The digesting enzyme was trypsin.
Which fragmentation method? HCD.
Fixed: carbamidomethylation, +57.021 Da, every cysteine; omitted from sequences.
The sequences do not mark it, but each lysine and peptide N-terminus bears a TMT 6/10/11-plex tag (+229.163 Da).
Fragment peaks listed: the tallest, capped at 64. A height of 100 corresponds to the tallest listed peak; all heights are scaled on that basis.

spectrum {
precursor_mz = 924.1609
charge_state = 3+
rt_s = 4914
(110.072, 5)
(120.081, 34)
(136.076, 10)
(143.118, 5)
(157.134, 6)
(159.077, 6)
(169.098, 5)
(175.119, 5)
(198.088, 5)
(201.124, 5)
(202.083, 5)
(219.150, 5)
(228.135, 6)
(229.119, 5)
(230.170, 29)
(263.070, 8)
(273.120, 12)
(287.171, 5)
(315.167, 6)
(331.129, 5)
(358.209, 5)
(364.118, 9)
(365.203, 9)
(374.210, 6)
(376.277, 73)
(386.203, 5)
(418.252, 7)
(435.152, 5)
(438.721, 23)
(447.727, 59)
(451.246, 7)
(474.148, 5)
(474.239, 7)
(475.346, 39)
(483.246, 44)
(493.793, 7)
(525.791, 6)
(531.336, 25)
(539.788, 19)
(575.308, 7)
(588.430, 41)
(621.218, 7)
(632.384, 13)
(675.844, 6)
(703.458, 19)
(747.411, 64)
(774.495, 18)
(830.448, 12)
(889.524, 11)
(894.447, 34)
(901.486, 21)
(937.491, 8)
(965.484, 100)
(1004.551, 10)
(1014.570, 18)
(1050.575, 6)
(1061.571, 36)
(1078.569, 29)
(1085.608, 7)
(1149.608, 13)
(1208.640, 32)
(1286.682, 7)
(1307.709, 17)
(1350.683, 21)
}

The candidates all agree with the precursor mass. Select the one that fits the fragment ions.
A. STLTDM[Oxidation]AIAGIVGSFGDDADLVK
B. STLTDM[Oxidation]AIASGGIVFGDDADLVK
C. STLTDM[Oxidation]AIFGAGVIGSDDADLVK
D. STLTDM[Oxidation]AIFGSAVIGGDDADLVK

Best fit: B
The matched b and y ions number 17 for A, 19 for B, 14 for C and 15 for D.

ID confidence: very strong, 99%
Marked peaks:
120.081 imm. F
159.077 int(AS)
201.124 int(DL-CO)
202.083 int(SGG)
228.135 int(GGI)
229.119 int(DL)
230.170 tag ion
263.070 int(DM[Oxidation])
273.120 int(ASGG)
315.167 int(SGGI)
364.118 int(TDM[Oxidation])
376.277 y_1
418.252 b_2
435.152 int(FGDD)
475.346 y_2
531.336 b_3
588.430 y_3
632.384 b_4
703.458 y_4
747.411 b_5
774.495 y_5
830.448 b_6-CH4SO
889.524 y_6
894.447 b_6
901.486 b_7-CH4SO
937.491 a_7
965.484 b_7
1004.551 y_7
1014.570 b_8-CH4SO
1050.575 a_8
1061.571 y_8
1078.569 b_8
1085.608 b_9-CH4SO
1149.608 b_9
1208.640 y_9
1286.682 b_12-CH4SO
1307.709 y_10
1350.683 b_12